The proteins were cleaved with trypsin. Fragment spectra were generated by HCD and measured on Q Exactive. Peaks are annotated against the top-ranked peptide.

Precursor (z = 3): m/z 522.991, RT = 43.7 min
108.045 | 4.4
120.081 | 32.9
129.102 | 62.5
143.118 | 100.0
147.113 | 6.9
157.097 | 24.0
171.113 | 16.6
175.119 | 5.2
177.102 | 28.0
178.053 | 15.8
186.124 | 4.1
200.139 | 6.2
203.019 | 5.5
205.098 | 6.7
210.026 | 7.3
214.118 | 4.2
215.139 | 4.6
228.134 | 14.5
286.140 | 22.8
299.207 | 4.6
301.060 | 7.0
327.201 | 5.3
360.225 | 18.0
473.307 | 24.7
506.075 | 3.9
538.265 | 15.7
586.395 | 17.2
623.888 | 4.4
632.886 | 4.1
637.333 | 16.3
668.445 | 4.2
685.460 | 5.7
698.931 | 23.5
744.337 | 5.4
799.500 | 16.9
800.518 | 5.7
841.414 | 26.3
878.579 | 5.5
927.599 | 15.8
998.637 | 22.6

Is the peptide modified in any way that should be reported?
None to report.

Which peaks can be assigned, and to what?
143.118: a2, 129.102: y1-H2O, 473.307: y5, 157.097: int. GV, 698.931: y14^2+, 286.140: int. GVE, 998.637: y10, 360.225: y4, 586.395: y6, 799.500: y8, 171.113: b2, 927.599: y9, 228.134: b3, 147.113: y1, 200.139: a3, 685.460: y7, 327.201: b4, 299.207: a4, 214.118: int. NV, 186.124: int. NV-CO, 632.886: b13^2+

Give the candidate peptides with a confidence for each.
GLGVEIAKNVILGGVK (0.99)

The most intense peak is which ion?
m/z 143.118 is due to a2, that is, the first 2 residues (GL), charge 1+, minus CO.

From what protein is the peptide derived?
E1 ubiquitin-activating enzyme (LOC106572971, A0ABM3D134), residues 82 to 97 (shared; other genes: 2).

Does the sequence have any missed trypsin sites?
1, C-terminal to K8.